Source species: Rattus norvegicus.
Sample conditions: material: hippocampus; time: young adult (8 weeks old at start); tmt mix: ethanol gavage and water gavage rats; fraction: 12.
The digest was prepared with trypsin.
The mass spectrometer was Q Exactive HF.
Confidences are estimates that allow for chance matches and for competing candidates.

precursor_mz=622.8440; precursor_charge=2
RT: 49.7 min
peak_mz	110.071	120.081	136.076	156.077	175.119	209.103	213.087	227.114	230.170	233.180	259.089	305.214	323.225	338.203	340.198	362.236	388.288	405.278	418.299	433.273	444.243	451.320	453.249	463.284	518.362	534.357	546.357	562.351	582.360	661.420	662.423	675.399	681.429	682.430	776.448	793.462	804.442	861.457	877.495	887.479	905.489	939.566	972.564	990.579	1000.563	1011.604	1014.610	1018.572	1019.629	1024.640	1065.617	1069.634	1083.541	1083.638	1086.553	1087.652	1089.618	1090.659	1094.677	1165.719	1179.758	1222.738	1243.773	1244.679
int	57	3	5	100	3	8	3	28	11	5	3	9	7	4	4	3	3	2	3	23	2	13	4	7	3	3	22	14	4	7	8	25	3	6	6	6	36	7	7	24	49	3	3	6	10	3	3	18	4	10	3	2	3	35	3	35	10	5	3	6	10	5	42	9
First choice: (tmtpro)-QIEETLAH (99%)
Modified residues: a TMTpro tag on the N-terminus
Chemical formula: C48[13C]7H90N12[15N]2O18
Mass error: +0.1 ppm
Backbone bonds with an ion: 7 of 7
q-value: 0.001
Protein: Hexokinase-1 (Hk1, P05708)
Position in protein: 469-476
Organism: Rattus norvegicus
Neutral mass: 1243.673 Da
Termini: one end was not made by the enzyme
Order not shown by the fragments: none
What each peak is:
immonium H: 110.071
y1: 156.077
y2-H2O: 209.103
y2: 227.114
whole tag: 305.214
y3: 340.198
a1: 405.278
b1: 433.273
a2: 518.362
b2: 546.357
b3: 675.399
a4: 776.448
b4: 804.442
a5: 877.495
b5-H2O: 887.479
b5: 905.489
a6: 990.579
b6-H2O: 1000.563
b6: 1018.572
b7: 1089.618
prec: 1244.679